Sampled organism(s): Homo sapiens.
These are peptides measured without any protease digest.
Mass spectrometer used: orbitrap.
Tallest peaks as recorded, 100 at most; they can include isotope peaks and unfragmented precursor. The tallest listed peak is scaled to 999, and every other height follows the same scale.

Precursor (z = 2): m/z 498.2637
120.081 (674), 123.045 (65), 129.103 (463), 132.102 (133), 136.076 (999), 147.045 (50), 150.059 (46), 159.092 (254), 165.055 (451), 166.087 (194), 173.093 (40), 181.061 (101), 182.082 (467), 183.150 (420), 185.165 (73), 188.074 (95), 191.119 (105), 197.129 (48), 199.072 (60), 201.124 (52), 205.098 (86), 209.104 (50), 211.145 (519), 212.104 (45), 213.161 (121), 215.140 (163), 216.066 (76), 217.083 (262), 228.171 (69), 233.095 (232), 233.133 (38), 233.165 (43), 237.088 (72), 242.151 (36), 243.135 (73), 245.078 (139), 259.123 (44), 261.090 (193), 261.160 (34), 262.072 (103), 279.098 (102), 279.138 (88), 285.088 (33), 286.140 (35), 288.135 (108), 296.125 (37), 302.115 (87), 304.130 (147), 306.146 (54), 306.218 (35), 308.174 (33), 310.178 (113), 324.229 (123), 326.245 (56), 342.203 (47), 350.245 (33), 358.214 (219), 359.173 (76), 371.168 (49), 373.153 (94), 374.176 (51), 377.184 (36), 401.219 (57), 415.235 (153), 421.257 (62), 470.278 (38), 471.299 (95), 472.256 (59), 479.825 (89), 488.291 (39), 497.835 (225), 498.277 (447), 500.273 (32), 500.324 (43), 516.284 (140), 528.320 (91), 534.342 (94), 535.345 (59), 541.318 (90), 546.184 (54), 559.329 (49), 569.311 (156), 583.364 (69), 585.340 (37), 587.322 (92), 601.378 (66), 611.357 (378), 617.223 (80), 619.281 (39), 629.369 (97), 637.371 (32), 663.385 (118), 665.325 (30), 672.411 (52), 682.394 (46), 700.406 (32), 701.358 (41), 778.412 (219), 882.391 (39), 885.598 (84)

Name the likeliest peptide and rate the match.
IPIFGTANY 0.99

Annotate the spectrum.
182.082 -> y(1), 296.125 -> y(2), 211.145 -> b(2), 324.229 -> b(3), 471.299 -> b(4), 528.320 -> b(5), 629.369 -> b(6), 700.406 -> b(7), 279.098 -> y(2)-NH3, 306.218 -> b(3)-H2O, 611.357 -> b(6)-H2O, 682.394 -> b(7)-H2O, 183.150 -> a(2), 500.324 -> a(5), 672.411 -> a(7), 288.135 -> int FGT-H2O, 306.146 -> int FGT, 358.214 -> int PIF, 377.184 -> int FGTA, 415.235 -> int PIFG, 516.284 -> int PIFGT, 587.322 -> int PIFGTA, 120.081 -> immonium F, 136.076 -> immonium Y

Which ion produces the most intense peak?
The peak at m/z 136.076 belongs to immonium Y, i.e. the immonium ion of tyrosine.